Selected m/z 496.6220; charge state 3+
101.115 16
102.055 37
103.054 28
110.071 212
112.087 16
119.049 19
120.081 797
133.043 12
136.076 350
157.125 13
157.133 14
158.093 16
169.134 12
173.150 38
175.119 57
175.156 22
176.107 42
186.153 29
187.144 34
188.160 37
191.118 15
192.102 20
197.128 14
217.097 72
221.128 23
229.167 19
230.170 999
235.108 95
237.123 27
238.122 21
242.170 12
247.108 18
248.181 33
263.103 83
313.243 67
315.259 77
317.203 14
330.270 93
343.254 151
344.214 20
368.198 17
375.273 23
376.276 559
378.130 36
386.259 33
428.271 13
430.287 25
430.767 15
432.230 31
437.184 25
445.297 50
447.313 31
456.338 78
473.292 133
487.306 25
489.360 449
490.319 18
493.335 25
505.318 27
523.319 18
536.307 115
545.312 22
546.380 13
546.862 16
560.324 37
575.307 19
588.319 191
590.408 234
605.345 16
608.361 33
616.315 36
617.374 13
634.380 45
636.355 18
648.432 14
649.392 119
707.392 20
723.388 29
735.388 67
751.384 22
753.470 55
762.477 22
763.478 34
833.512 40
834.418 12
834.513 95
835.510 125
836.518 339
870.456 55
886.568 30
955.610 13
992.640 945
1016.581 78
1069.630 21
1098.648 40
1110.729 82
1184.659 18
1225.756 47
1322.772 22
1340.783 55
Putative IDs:
- FDDK[+229.1629]YTLK[+229.1629] (prob. 0.99)
Molecular formula: C64[13C]8H112N12[15N]2O19
Calculated mass: 1486.8437 Da
Precursor error: +0.3 ppm
Backbone bonds with an ion: 7 of 7
Neutral mass: 1486.844 Da
Annotation:
cleaved tag	230.170
imm F	120.081
y1	376.276
y2	489.360
imm Y	136.076
y3	590.408
internal DDK[+229.1629]	588.319
a2	235.108
b2	263.103
y5	1110.729
b4	735.388
y4	753.470
y7	1340.783
y6	1225.756
b3	378.130
y7-H2O	1322.772
internal DDK[+229.1629]Y	751.384
a4	707.392
internal DK[+229.1629]Y	636.355
b4 2+	368.198
y5-H2O 2+	546.862

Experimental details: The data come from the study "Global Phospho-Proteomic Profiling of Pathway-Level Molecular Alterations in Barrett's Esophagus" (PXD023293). Taxon: Homo sapiens. The protease here was trypsin. Data were collected on Q Exactive HF-X. Fragments with a clear isotope pattern were recalculated as singly charged ions.